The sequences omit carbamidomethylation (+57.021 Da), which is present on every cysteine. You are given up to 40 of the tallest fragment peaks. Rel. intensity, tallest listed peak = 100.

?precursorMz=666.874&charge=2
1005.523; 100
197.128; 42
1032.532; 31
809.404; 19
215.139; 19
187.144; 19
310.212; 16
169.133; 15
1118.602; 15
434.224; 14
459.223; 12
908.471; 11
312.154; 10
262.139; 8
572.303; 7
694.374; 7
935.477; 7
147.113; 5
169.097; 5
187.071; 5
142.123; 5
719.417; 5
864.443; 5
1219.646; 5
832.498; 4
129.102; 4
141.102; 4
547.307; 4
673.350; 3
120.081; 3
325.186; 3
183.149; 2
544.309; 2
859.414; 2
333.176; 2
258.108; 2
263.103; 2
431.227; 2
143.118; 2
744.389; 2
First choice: ITLPVDFITADK, probability 99%
Mods: none; Calculated monoisotopic mass: 1331.7337 Da; From protein: Phosphoglycerate kinase (pgk1, Q7ZV29); Species: Danio rerio; Residues the ladder does not order: none
Explained peaks: 147.113 -> y(1), 262.139 -> y(2), 333.176 -> y(3), 434.224 -> y(4), 547.307 -> y(5), 694.374 -> y(6), 809.404 -> y(7), 908.471 -> y(8), 1005.523 -> y(9), 1118.602 -> y(10), 1219.646 -> y(11), 215.139 -> b(2), 129.102 -> y(1)-H2O, 197.128 -> b(2)-H2O, 310.212 -> b(3)-H2O, 187.144 -> a(2), 187.071 -> int(AD), 263.103 -> int(DF), 312.154 -> int(PVD), 459.223 -> int(PVDF), 572.303 -> int(PVDFI), 673.350 -> int(PVDFIT), 120.081 -> immonium F

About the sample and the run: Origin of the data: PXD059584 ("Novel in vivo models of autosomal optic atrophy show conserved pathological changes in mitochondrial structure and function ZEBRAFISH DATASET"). Sample source (organism): Danio rerio. Recorded for this sample: material: larval heads. Proteins were digested with trypsin. Note that the instrument was Q Exactive. Peaks come from MaxQuant's processed lists, in which most multiply charged fragments are given as 1+.